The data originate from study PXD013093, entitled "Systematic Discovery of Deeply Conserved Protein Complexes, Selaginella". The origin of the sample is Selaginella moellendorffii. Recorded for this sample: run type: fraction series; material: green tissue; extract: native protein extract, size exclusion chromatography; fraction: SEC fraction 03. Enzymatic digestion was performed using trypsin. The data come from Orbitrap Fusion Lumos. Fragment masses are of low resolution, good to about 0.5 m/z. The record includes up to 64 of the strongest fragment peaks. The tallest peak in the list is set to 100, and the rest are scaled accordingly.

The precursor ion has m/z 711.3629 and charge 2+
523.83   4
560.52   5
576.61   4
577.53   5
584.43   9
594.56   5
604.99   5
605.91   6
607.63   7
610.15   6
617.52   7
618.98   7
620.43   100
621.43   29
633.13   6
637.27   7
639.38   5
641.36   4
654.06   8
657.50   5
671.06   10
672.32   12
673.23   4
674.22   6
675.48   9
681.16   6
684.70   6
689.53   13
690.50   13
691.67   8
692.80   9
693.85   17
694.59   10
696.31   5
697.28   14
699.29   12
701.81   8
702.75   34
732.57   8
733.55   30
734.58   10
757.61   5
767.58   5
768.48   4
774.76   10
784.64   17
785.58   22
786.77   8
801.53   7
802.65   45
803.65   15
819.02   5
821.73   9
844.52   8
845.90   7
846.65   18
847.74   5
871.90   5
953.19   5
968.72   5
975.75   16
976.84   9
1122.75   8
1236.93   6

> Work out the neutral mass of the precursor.
In daltons, 1420.711, from (m/z − 1.00728) × 2.

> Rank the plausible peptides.
GQNFELLPFGSGR, 0.90 or GQNFELIPFGSGR, 0.10
The sequence fits with Ile and with Leu.

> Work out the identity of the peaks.
618.98  y11++
620.43  y6
621.43  y6 13C
689.53  b6
702.75  precursor-H2O++
733.55  y7
734.58  y7 13C
784.64  b7-H2O
785.58  b7-NH3
786.77  b7-NH3 13C
802.65  b7
803.65  b7 13C
846.65  y8
847.74  y8 13C
975.75  y9
976.84  y9 13C
1122.75  y10
1236.93  y11